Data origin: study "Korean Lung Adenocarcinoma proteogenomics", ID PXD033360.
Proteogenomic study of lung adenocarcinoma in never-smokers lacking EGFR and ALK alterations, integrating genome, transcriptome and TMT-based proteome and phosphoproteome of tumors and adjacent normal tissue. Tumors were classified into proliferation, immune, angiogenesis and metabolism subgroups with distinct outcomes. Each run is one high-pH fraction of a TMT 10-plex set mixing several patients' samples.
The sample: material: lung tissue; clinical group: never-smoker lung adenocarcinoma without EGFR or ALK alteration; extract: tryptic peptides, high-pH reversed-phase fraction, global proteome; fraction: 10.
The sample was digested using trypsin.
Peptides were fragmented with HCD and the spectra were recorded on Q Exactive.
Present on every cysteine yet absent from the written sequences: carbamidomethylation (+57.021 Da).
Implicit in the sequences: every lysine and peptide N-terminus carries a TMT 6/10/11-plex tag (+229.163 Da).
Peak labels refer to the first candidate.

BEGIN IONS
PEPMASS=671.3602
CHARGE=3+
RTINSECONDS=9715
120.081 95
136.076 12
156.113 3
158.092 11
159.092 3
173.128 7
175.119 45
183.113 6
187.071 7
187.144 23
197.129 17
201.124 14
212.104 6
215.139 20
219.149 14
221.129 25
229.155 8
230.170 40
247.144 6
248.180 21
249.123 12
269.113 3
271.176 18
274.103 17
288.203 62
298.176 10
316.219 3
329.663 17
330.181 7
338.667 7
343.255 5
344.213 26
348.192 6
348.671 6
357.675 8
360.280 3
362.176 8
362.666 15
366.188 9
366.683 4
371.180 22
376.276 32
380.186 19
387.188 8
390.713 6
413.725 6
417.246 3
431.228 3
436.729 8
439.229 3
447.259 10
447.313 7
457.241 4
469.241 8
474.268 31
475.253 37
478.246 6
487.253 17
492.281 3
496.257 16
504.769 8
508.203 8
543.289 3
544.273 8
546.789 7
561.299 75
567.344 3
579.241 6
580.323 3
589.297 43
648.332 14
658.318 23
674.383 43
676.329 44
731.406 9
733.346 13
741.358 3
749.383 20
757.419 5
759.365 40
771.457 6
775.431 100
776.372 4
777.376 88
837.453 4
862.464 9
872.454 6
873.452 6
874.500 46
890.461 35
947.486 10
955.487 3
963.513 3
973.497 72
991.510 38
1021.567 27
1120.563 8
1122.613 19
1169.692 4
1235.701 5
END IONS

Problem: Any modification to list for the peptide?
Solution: No.

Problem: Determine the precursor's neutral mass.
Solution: 2011.059 Da, calculated as (m/z − 1.00728) × 3.

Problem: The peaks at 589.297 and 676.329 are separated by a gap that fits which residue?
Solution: Delta = 87.032; match: serine (S) (residue mass 87.032).

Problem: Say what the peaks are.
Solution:
y1 +R	175.119
y2 +L	288.203
y3 +E	417.246
y4 +G	474.268
y5 +S	561.299
y6 +L	674.383
y7 +T	775.431
y8 +V	874.500
y9 +F	1021.567
y10 +T	1122.613
y11 +L	1235.701
b1 +N	344.213
b2 +M	475.253
b3 +N	589.297
b4 +S	676.329
b5 +T	777.376
b6 +L	890.461
b7 +T	991.510
y1-NH3	158.092
y2-NH3	271.176
y5-H2O	543.289
y5-NH3	544.273
y7-H2O	757.419
b2-H2O	457.241
b4-H2O	658.318
b5-H2O	759.365
b6-H2O	872.454
b7-H2O	973.497
b8-H2O	1120.563
a1	316.219
a2	447.259
a4	648.332
a5	749.383
a6	862.464
a7	963.513
int VT-CO	173.128
int VT-H2O	183.113
int GE	187.071
int TL-CO	187.144
int TL-H2O	197.129
int VT	201.124
int TL	215.139
int FV-CO	219.149
int TF-CO	221.129
int FV	247.144
int TF	249.123
int SGE	274.103
int TFV-H2O	330.181
int TFV	348.192
int LSGE	387.188
F immonium	120.081
tag ion	230.170
b6-H2O+i	873.452

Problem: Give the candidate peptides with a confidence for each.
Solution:
1) NMNSTLTFVTLSGELR - 99%

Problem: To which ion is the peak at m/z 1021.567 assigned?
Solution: m/z 1021.567: y9, the last 9 residues (FVTLSGELR), charge 1+.

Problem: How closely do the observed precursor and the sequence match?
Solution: That is an error of -1.2 ppm, since the calculated m/z is 671.3610.